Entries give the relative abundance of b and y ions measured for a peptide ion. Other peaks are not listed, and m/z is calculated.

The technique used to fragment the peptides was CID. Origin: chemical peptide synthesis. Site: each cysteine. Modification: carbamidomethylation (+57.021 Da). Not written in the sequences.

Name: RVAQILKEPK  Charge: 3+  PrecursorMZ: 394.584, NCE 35
```
(147.113,39) = y1;
(164.111,1) = b3 2+;
(187.108,1) = y3 2+;
(228.140,18) = b4 2+;
(244.166,591) = y2;
(251.155,9) = y4 2+;
(256.177,7) = b2;
(284.682,9) = b5 2+;
(307.697,44) = y5 2+;
(327.214,33) = b3;
(341.224,10) = b6 2+;
(364.239,9) = y6 2+;
(373.208,23) = y3;
(405.271,26) = b7 2+;
(428.269,2) = y7 2+;
(455.272,210) = b4;
(469.793,999) = b8 2+;
(501.303,99) = y4;
(513.321,3) = y9 2+;
(518.319,54) = b9 2+;
(568.357,155) = b5;
(614.387,84) = y5;
(681.441,165) = b6;
(727.471,13) = y6;
(809.536,34) = b7;
(926.567,1) = y8;
(938.578,1) = b8
```

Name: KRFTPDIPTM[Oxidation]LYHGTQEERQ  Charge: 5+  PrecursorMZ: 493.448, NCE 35
```
(144.762,1) = b3 3+;
(147.076,58) = y1;
(152.092,5) = y2 2+;
(210.796,13) = b5 3+;
(216.614,13) = y3 2+;
(216.640,13) = b3 2+;
(249.138,38) = b6 3+;
(267.163,19) = b4 2+;
(281.135,83) = y4 2+;
(285.203,20) = b2;
(303.178,226) = y2;
(315.690,10) = b5 2+;
(319.184,37) = b8 3+;
(328.821,18) = y8 3+;
(345.164,77) = y5 2+;
(352.866,128) = b9 3+;
(373.203,68) = b6 2+;
(383.176,23) = y9 3+;
(401.878,274) = b10 3+;
(424.199,135) = y7 2+;
(429.745,277) = b7 2+;
(432.220,650) = y3;
(432.272,650) = b3;
(439.573,87) = b11 3+;
(469.882,500) = y11 3+;
(478.272,500) = b8 2+;
(493.927,2) = b12 3+;
(528.795,183) = b9 2+;
(535.916,91) = y13 3+;
(539.613,61) = b13 3+;
(561.263,859) = y4;
(573.610,156) = y14 3+;
(574.260,226) = y9 2+;
(592.303,571) = b15 3+;
(602.313,412) = b10 2+;
(630.802,999) = y10 2+;
(644.304,78) = y16 3+;
(658.855,67) = b11 2+;
(677.986,253) = y17 3+;
(678.003,253) = b17 3+;
(689.321,59) = y5;
(704.320,257) = y11 2+;
(721.018,14) = b18 3+;
(727.009,15) = y18 3+;
(740.387,109) = b12 2+;
(745.399,39) = b6;
(754.844,34) = y12 2+;
(779.043,4) = y19 3+;
(790.369,19) = y6;
(803.370,6) = y13 2+;
(808.916,14) = b13 2+;
(837.427,2) = b14 2+;
(847.390,25) = y7;
(858.483,54) = b7;
(887.951,7) = b15 2+;
(917.425,7) = y15 2+;
(955.536,4) = b8;
(965.952,1) = y16 2+;
(1016.476,1) = y17 2+;
(1016.501,1) = b17 2+;
(1260.597,1) = y10
```

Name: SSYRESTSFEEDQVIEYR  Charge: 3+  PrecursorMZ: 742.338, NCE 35
```
(234.116,2) = y3 2+;
(312.143,26) = b5 2+;
(338.135,320) = b3;
(338.182,320) = y2;
(340.192,20) = y5 2+;
(355.659,27) = b6 2+;
(404.222,31) = y6 2+;
(406.183,18) = b7 2+;
(461.735,4) = y7 2+;
(467.225,705) = y3;
(494.236,28) = b4;
(523.233,35) = b9 2+;
(526.256,62) = y8 2+;
(580.309,925) = y4;
(587.754,90) = b10 2+;
(590.778,40) = y9 2+;
(623.278,31) = b5;
(652.276,187) = b11 2+;
(664.312,98) = y10 2+;
(679.377,310) = y5;
(707.828,90) = y11 2+;
(709.789,325) = b12 2+;
(710.310,325) = b6;
(758.352,7) = y12 2+;
(773.818,390) = b13 2+;
(807.436,159) = y6;
(811.358,62) = b7;
(823.352,999) = b14 2+;
(866.389,51) = y14 2+;
(879.894,607) = b15 2+;
(898.390,97) = b8;
(922.463,181) = y7;
(944.416,421) = b16 2+;
(944.440,421) = y15 2+;
(1025.948,268) = b17 2+;
(1025.971,268) = y16 2+;
(1045.458,80) = b9;
(1051.505,114) = y8;
(1069.487,17) = y17 2+;
(1174.501,81) = b10;
(1180.548,61) = y9;
(1303.544,15) = b11;
(1327.616,10) = y10;
(1418.571,10) = b12;
(1546.629,12) = b13;
(1645.698,2) = b14
```

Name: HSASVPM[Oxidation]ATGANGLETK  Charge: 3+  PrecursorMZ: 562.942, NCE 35
```
(225.098,45) = b2;
(248.160,111) = y2;
(274.158,1) = y5 2+;
(290.148,118) = b6 2+;
(296.135,5) = b3;
(331.179,7) = y6 2+;
(363.666,300) = b7 2+;
(377.203,158) = y3;
(383.167,16) = b4;
(395.209,33) = y8 2+;
(399.184,310) = b8 2+;
(445.733,270) = y9 2+;
(449.708,999) = b9 2+;
(478.219,112) = b10 2+;
(482.236,685) = b5;
(490.287,113) = y4;
(513.737,304) = b11 2+;
(547.309,225) = y5;
(570.759,15) = b12 2+;
(579.289,10) = b6;
(599.269,118) = b13 2+;
(603.295,900) = y12 2+;
(652.829,27) = y13 2+;
(655.812,209) = b14 2+;
(661.352,213) = y6;
(696.345,15) = y14 2+;
(720.333,225) = b15 2+;
(726.324,147) = b7;
(732.389,214) = y7;
(770.857,93) = b16 2+;
(789.410,633) = y8;
(797.361,150) = b8;
(890.458,159) = y9;
(898.409,43) = b9;
(955.430,26) = b10;
(961.495,168) = y10;
(1026.467,15) = b11;
(1108.530,5) = y11;
(1197.532,3) = b13
```

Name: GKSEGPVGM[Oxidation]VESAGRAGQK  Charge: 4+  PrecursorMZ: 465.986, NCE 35
```
(137.081,1) = b3 2+;
(138.089,1) = y2 2+;
(147.113,15) = y1;
(166.600,4) = y3 2+;
(186.124,67) = b2;
(187.115,21) = y5 3+;
(202.119,6) = y4 2+;
(206.122,5) = y6 3+;
(229.801,9) = y7 3+;
(230.114,9) = b5 2+;
(273.156,12) = b3;
(275.171,13) = y2;
(278.640,74) = b6 2+;
(280.169,16) = y5 2+;
(301.826,12) = y9 3+;
(308.680,15) = y6 2+;
(328.174,85) = b7 2+;
(332.193,11) = y3;
(334.849,71) = y10 3+;
(344.198,43) = y7 2+;
(356.685,38) = b8 2+;
(383.861,169) = y11 3+;
(387.714,166) = y8 2+;
(402.198,82) = b4;
(402.868,485) = y12 3+;
(403.230,485) = y4;
(430.203,183) = b9 2+;
(452.236,501) = y9 2+;
(459.220,70) = b5;
(479.737,14) = b10 2+;
(487.249,164) = y15 3+;
(501.770,387) = y10 2+;
(529.591,20) = b17 3+;
(530.263,30) = y16 3+;
(544.258,55) = b11 2+;
(556.273,41) = b6;
(559.274,125) = y17 3+;
(559.331,125) = y5;
(572.277,89) = b18 3+;
(575.288,301) = y11 2+;
(587.774,20) = b12 2+;
(603.798,999) = y12 2+;
(616.353,22) = y6;
(623.293,10) = b13 2+;
(653.333,147) = y13 2+;
(655.341,168) = b7;
(687.390,31) = y7;
(712.362,44) = b8;
(730.370,43) = y15 2+;
(765.372,4) = b16 2+;
(774.422,8) = y8;
(859.398,15) = b9;
(902.455,4) = y18 2+;
(903.464,1) = y9
```

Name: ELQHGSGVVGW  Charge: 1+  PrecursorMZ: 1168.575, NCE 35
```
(361.187,14) = y3;
(371.193,7) = b3;
(460.255,4) = y4;
(508.251,93) = b4;
(517.277,1) = y5;
(565.273,81) = b5;
(604.309,7) = y6;
(652.305,106) = b6;
(661.330,82) = y7;
(709.326,129) = b7;
(798.389,381) = y8;
(808.395,790) = b8;
(907.463,999) = b9;
(926.448,19) = y9;
(964.485,406) = b10;
(1039.532,52) = y10
```

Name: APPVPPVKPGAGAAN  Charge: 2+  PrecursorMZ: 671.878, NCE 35
```
(204.098,1) = y2;
(266.150,75) = b3;
(275.135,1) = y3;
(332.156,2) = y4;
(343.185,2) = y8 2+;
(365.218,378) = b4;
(403.194,4) = y5;
(441.246,7) = y10 2+;
(442.274,3) = b9 2+;
(460.215,2) = y6;
(462.271,23) = b5;
(489.772,303) = y11 2+;
(506.303,2) = b11 2+;
(534.814,5) = b12 2+;
(539.306,8) = y12 2+;
(557.268,49) = y7;
(559.324,3) = b6;
(570.332,40) = b13 2+;
(587.833,58) = y13 2+;
(605.851,87) = b14 2+;
(636.359,128) = y14 2+;
(658.392,25) = b7;
(685.363,22) = y8;
(784.431,5) = y9;
(786.487,18) = b8;
(881.484,39) = y10;
(883.540,2) = b9;
(940.561,4) = b10;
(978.537,999) = y11;
(1011.599,8) = b11;
(1068.620,4) = b12;
(1077.605,14) = y12;
(1139.657,11) = b13;
(1174.658,132) = y13;
(1210.694,4) = b14
```

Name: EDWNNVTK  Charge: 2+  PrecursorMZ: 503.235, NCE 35
```
(147.113,222) = y1;
(231.140,18) = y4 2+;
(245.077,90) = b2;
(248.160,999) = y2;
(288.161,4) = y5 2+;
(347.229,581) = y3;
(381.201,501) = y6 2+;
(431.156,16) = b3;
(438.714,37) = y7 2+;
(461.272,505) = y4;
(545.199,29) = b4;
(575.315,605) = y5;
(659.242,7) = b5;
(758.310,98) = b6;
(761.394,336) = y6;
(859.358,86) = b7;
(876.421,70) = y7
```

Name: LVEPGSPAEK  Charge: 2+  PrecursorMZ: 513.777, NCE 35
```
(147.113,2) = y1;
(213.160,329) = b2;
(266.142,1) = y5 2+;
(276.155,8) = y2;
(294.653,9) = y6 2+;
(342.202,349) = b3;
(343.179,68) = y7 2+;
(347.193,2) = y3;
(407.701,209) = y8 2+;
(439.255,5) = b4;
(444.245,178) = y4;
(457.235,11) = y9 2+;
(496.277,9) = b5;
(531.277,10) = y5;
(583.309,19) = b6;
(588.299,41) = y6;
(685.352,999) = y7;
(751.398,1) = b8;
(814.394,491) = y8;
(880.441,8) = b9;
(913.463,5) = y9
```

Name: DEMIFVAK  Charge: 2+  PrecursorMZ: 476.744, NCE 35
```
(147.113,16) = y1;
(218.150,81) = y2;
(245.077,562) = b2;
(289.189,1) = y5 2+;
(317.218,66) = y3;
(354.709,29) = y6 2+;
(376.117,250) = b3;
(419.231,13) = y7 2+;
(464.287,407) = y4;
(489.201,108) = b4;
(577.371,476) = y5;
(636.270,35) = b5;
(708.411,999) = y6;
(735.338,66) = b6;
(806.375,34) = b7;
(837.454,1) = y7
```

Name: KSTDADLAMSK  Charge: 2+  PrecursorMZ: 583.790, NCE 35
```
(216.134,54) = b2;
(234.145,157) = y2;
(252.127,3) = b5 2+;
(275.157,3) = y5 2+;
(317.182,9) = b3;
(365.185,78) = y3;
(366.182,17) = b7 2+;
(368.189,8) = y7 2+;
(425.702,4) = y8 2+;
(432.209,244) = b4;
(436.222,95) = y4;
(467.221,40) = b9 2+;
(476.226,17) = y9 2+;
(503.246,90) = b5;
(510.737,29) = b10 2+;
(519.742,28) = y10 2+;
(549.307,466) = y5;
(618.273,279) = b6;
(664.333,118) = y6;
(731.357,78) = b7;
(735.371,505) = y7;
(802.394,132) = b8;
(850.398,156) = y8;
(933.435,281) = b9;
(951.445,371) = y9;
(1020.467,248) = b10;
(1038.477,999) = y10
```

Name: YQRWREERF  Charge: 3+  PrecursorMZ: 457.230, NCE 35
```
(166.086,52) = y1;
(224.619,4) = b3 2+;
(226.119,2) = y3 2+;
(292.129,155) = b2;
(317.658,22) = b4 2+;
(322.187,313) = y2;
(368.690,68) = y5 2+;
(395.709,435) = b5 2+;
(448.230,305) = b3;
(451.230,999) = y3;
(460.230,168) = b6 2+;
(461.730,79) = y6 2+;
(524.752,689) = b7 2+;
(539.781,57) = y7 2+;
(580.273,232) = y4;
(634.310,23) = b4;
(736.374,1) = y5;
(790.411,2) = b5;
(922.453,4) = y6;
(1048.496,5) = b7
```